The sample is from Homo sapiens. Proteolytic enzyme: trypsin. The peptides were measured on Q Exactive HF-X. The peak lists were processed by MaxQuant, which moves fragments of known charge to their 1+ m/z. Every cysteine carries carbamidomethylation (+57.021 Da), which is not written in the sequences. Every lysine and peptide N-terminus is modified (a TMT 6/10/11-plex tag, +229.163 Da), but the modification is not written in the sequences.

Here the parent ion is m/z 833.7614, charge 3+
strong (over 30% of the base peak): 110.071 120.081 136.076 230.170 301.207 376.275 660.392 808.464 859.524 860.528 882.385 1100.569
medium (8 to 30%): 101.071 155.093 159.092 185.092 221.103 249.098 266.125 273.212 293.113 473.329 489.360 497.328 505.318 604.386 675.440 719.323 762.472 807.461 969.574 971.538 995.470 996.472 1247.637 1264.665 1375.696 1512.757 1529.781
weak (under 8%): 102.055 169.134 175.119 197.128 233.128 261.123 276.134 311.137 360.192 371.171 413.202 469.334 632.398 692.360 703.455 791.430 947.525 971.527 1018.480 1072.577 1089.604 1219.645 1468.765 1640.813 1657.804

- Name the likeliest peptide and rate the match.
  1) MQDDYIPYPSIDEVVEK | near certain

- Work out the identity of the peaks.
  {"y1": 376.28, "cleaved tag": 230.17, "Imm-Y": 136.08, "b5": 882.39, "b4": 719.32, "y3": 604.39, "y2": 505.32, "Imm-Q": 101.07, "b6": 995.47, "y6": 947.53, "y4": 703.46, "Imm-E": 102.06}